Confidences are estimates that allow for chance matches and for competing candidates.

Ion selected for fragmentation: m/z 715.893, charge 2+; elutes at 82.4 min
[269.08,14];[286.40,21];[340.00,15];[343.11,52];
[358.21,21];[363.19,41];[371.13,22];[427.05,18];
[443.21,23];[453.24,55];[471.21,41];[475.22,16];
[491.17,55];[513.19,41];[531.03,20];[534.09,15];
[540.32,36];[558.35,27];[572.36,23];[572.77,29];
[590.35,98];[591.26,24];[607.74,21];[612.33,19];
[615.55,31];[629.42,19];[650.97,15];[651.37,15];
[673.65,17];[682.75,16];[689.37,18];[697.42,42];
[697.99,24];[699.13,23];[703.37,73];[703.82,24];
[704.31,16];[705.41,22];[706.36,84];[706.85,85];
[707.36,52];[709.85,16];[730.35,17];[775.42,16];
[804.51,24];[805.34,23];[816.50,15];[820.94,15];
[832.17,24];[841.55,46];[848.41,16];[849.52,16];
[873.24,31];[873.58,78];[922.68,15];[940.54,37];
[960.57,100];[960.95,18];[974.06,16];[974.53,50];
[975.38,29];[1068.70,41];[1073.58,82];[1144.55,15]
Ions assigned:
b4-H2O	269.08
b5	358.21
y3	363.19
a6	443.21
b6-H2O	453.24
b6	471.21
y4	491.17
b7-H2O	540.32
b7	558.35
y5-H2O	572.36
y5	590.35
y5 isotope	591.26
y6	703.37
prec-H2O^2	706.85
y7	816.50
b10	841.55
y8	873.58
b11-H2O	922.68
b11	940.54
y9	960.57
b12	1068.70
y10	1073.58
y11	1144.55
Putative IDs:
#1 AGASALSGLIVQSEK | firm, 99%
Calculated monoisotopic mass: 1429.7777 Da
Bonds covered: 9 of 14
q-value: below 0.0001
Source protein: Uncharacterized protein (AB1Y20_012491, A0AB34IKF9)
Protein positions: 255-269
Measured neutral mass: 1429.771 Da
Stretches of unproven order: A1-S4, S13-K15

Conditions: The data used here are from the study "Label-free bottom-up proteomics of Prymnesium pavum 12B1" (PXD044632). The sample was obtained from Prymnesium parvum. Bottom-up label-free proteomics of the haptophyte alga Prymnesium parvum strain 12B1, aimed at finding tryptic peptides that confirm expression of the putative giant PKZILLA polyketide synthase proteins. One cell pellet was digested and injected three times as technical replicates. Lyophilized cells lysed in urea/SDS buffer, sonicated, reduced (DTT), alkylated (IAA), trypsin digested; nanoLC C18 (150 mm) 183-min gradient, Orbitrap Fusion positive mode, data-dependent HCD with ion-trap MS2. Recorded for this sample: strain: 12B1; material: lyophilized cell pellet; extract: tryptic peptides (urea/SDS lysate). The peptides come from proteins digested with trypsin. These are CID spectra acquired on Orbitrap Fusion. Expect fragment mass errors of up to 0.5 m/z.